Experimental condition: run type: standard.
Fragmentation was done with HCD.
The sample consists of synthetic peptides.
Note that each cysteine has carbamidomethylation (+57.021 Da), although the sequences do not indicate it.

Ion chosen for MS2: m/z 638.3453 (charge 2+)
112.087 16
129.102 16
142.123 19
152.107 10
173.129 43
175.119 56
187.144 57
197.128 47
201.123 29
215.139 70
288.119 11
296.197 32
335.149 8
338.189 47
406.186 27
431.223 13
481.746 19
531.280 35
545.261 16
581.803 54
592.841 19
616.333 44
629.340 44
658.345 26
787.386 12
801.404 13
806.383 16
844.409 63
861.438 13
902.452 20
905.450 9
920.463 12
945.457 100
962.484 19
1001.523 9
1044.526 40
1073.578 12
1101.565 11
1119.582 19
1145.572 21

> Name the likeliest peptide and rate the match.
LTVTGELRACR, confident

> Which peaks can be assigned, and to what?
175.119 -> y1, 335.149 -> y2, 406.186 -> y3, 338.189 -> y5²⁺, 861.438 -> y7, 431.223 -> y7²⁺, 962.484 -> y8, 481.746 -> y8²⁺, 531.280 -> y9²⁺, 581.803 -> y10²⁺, 215.139 -> b2, 1101.565 -> b10, 545.261 -> y4-NH3, 658.345 -> y5-NH3, 787.386 -> y6-NH3, 844.409 -> y7-NH3, 945.457 -> y8-NH3, 1044.526 -> y9-NH3, 1145.572 -> y10-NH3, 197.128 -> b2-H2O, 296.197 -> b3-H2O, 187.144 -> a2, 1073.578 -> a10, 629.340 -> precursor-H2O²⁺, 173.129 -> int. TV-CO, 201.123 -> int. TV, 288.119 -> int. TGE, 112.087 -> R-NH3 immonium